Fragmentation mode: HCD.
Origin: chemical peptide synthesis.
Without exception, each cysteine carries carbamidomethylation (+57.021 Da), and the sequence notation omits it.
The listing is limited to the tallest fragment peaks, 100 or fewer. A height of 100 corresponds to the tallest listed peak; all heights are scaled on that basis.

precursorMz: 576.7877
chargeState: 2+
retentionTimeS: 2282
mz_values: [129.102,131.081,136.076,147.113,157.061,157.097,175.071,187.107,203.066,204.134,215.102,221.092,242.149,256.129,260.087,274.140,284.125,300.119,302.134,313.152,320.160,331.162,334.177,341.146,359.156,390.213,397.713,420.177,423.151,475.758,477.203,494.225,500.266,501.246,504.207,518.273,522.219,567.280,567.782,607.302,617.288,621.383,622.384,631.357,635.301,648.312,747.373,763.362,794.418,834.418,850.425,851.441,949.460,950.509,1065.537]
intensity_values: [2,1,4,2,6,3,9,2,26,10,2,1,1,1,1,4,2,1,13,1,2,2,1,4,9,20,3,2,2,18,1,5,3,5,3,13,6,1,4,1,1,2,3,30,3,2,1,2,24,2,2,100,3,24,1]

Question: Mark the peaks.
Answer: 129.10 (y1-H2O), 136.08 (imm(Y)), 147.11 (y1), 157.10 (internal VG), 175.07 (a2), 187.11 (y2-NH3), 203.07 (b2), 204.13 (y2), 215.10 (internal DV), 221.09 (internal GY), 242.15 (internal LQ), 274.14 (a3), 284.13 (b3-H2O), 302.13 (b3), 320.16 (internal VGY), 331.16 (a4), 334.18 (internal GYL), 341.15 (b4-H2O), 359.16 (b4), 390.21 (y3), 397.71 (y6++), 475.76 (y8++), 494.23 (a5), 501.25 (y4-NH3), 504.21 (b5-H2O), 518.27 (y4), 522.22 (b5), 567.78 (parent-H2O++), 617.29 (b6-H2O), 631.36 (y5), 635.30 (b6), 763.36 (b7), 794.42 (y6), 834.42 (y7-NH3), 851.44 (y7), 950.51 (y8), 1065.54 (y9)

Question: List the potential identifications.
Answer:
- SDVGYLQWGK, probability 0.99

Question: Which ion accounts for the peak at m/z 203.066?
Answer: Ion b2 is the peak at m/z 203.066: the first 2 residues (SD), charge 1+.

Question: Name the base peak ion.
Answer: Ion: y7. m/z: 851.441. Corresponds to the last 7 residues (GYLQWGK), charge 1+.